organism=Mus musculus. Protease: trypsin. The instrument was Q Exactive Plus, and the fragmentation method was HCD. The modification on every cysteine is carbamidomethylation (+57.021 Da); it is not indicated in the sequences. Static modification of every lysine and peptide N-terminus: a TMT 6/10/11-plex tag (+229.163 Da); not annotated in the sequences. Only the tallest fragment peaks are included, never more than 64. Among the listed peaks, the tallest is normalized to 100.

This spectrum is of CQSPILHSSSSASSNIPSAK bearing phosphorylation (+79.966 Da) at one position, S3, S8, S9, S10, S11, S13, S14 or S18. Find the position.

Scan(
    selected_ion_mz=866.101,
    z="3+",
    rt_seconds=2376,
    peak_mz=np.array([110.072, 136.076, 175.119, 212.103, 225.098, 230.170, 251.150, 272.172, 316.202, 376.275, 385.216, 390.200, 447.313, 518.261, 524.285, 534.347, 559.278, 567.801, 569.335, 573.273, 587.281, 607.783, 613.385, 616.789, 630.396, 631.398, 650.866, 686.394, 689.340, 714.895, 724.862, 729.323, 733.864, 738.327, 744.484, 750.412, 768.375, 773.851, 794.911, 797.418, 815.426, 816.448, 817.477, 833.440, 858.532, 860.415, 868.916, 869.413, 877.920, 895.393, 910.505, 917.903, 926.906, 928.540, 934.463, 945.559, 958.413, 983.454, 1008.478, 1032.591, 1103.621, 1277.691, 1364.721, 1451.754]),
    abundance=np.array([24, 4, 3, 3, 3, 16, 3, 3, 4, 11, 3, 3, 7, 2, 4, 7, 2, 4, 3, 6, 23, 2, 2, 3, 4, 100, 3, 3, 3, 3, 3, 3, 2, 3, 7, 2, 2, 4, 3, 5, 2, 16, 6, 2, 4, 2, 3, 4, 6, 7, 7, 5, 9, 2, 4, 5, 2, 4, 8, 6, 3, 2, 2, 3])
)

The ions b7++ at 573.273, b5 at 895.393 and b6 at 1008.478 fit S3 and not S8. It is S3, and not S9, that fits b7++ at 573.273, b5 at 895.393 and b6 at 1008.478. It is S3, and not S10, that fits b7++ at 573.273, b5 at 895.393 and b6 at 1008.478. Assigned site S3: CQS(+79.97)PILHSSSSASSNIPSAK.

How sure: secure, 99%
Ions assigned:
| m/z | ion |
|---|---|
| 110.072 | imm. H |
| 225.098 | int HS |
| 230.170 | whole tag |
| 251.150 | int LH |
| 316.202 | y4++ |
| 376.275 | y1 |
| 390.200 | b1 |
| 447.313 | y2 |
| 518.261 | b2 |
| 524.285 | b7-H3PO4++ |
| 534.347 | y3 |
| 567.801 | b8-H3PO4++ |
| 573.273 | b7++ |
| 587.281 | b3-H3PO4 |
| 607.783 | b8-H2O++ |
| 613.385 | y4-H2O |
| 616.789 | b8++ |
| 631.398 | y4 |
| 733.864 | b12-H3PO4++ |
| 738.327 | b11-H2O++ |
| 744.484 | y5 |
| 773.851 | b12-H2O++ |
| 794.911 | y14++ |
| 797.418 | b5-H3PO4 |
| 833.440 | parent-H3PO4+++ |
| 858.532 | y6 |
| 860.415 | parent-NH3+++ |
| 877.920 | b15-H3PO4++ |
| 895.393 | b5 |
| 910.505 | b6-H3PO4 |
| 917.903 | b15-H2O++ |
| 926.906 | b15++ |
| 928.540 | y7-NH3 |
| 934.463 | b16-H3PO4++ |
| 945.559 | y7 |
| 983.454 | b16++ |
| 1008.478 | b6 |
| 1032.591 | y8 |
| 1103.621 | y9 |
| 1277.691 | y11 |
| 1364.721 | y12 |
| 1451.754 | y13 |